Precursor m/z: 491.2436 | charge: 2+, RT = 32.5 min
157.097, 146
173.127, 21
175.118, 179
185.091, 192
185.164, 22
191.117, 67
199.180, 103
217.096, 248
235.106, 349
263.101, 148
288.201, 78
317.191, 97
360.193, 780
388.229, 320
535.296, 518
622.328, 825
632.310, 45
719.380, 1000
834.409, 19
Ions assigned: y7 at 719.38, y6 at 622.33, y7^2 at 360.19, y5 at 535.30, a2 at 235.11, y4 at 388.23, internal-PS at 185.09, y1 at 175.12, b2 at 263.10, internal-PS-CO at 157.10, y3 at 317.19, y8 at 834.41
Shortlist: {"FDPSFAAAR": "confident, 99%"}
Modified residues: none | Elemental formula: C45H64N12O13 | Share of listed intensity explained: 89% | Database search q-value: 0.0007

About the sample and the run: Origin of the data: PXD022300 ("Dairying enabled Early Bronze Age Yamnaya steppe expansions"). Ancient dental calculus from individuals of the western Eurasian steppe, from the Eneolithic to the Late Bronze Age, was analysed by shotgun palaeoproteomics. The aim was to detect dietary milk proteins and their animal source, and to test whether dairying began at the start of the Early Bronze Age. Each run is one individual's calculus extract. Sample conditions: organism: Homo sapiens; material: dental calculus (ancient). Digestion: trypsin. Instrument = Q Exactive HF.